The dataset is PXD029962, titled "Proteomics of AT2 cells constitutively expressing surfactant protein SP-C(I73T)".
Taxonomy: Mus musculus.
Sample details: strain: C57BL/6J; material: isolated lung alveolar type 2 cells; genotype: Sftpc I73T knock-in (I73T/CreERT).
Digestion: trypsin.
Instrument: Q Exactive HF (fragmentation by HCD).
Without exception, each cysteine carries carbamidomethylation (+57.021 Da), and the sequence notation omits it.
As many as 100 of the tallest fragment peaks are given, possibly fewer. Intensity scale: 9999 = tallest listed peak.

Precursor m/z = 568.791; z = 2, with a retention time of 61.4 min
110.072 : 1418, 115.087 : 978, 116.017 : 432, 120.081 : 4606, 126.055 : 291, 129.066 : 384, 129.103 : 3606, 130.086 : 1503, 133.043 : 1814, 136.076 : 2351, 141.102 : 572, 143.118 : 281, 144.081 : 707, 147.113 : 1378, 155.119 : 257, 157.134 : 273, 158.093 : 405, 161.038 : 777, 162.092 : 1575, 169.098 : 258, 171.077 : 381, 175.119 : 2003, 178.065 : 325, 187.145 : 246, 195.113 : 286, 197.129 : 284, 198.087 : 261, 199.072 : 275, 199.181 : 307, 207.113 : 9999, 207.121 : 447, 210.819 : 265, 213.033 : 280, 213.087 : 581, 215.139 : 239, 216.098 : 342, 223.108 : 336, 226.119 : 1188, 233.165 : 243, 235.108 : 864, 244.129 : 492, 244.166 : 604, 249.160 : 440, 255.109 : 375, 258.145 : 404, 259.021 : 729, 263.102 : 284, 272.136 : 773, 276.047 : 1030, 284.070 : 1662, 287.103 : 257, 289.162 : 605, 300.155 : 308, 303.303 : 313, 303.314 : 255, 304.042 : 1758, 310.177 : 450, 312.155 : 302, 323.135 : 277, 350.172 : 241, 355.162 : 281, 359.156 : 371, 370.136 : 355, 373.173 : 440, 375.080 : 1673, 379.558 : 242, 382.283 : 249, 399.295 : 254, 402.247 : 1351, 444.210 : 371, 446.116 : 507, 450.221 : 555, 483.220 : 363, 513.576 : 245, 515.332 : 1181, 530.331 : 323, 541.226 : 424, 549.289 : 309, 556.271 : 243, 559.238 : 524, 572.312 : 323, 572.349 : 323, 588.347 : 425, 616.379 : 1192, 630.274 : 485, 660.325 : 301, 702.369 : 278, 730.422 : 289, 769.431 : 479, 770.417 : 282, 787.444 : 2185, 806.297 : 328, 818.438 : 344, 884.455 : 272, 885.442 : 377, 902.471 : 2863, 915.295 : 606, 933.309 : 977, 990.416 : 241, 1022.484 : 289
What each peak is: 175.12 -> y1 +R | 289.16 -> y2 +N | 402.25 -> y3 +L | 515.33 -> y4 +L | 616.38 -> y5 +T | 730.42 -> y6 +N | 787.44 -> y7 +G | 902.47 -> y8 +D | 235.11 -> b2 +SF | 158.09 -> y1-17 | 272.14 -> y2-17 | 769.43 -> y7-18 | 770.42 -> y7-17 | 884.46 -> y8-18 | 885.44 -> y8-17 | 207.11 -> a2 | 120.08 -> immonium F
Leading candidate: SFDGNTLLNR, probability 99%
Modifications: none
Molecular formula: C48H77N15O17
Calculated monoisotopic mass: 1135.5622 Da
Explained intensity: 38%
Cleavages seen: 8 of 9
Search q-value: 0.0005
Species: Mus musculus
Measured neutral mass: 1135.567 Da
Residues whose order the peaks leave open: S1-F2